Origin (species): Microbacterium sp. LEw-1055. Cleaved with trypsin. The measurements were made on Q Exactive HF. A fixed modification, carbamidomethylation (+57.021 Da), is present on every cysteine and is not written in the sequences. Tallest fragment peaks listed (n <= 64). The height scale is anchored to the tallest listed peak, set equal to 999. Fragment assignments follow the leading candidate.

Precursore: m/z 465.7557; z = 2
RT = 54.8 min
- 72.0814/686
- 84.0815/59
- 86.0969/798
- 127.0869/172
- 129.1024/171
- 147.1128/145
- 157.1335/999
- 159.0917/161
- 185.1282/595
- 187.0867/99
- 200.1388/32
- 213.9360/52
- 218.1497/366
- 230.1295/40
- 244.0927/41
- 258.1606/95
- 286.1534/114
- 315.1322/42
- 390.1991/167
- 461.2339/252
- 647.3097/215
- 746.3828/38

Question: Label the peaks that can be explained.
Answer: 72.0814 imm V, 84.0815 imm K-NH3, 86.0969 imm L/I, 129.1024 y1-H2O, 147.1128 y1, 157.1335 a2, 159.0917 imm W, 185.1282 b2, 187.0867 y4-NH3++, 200.1388 y2-H2O, 218.1497 y2, 244.0927 internal AGD, 258.1606 internal VW-CO, 286.1534 internal VW, 315.1322 internal AGDA, 390.1991 y4, 461.2339 y5, 647.3097 y6, 746.3828 y7

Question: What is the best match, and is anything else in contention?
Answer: ALVWAGDAK, 0.99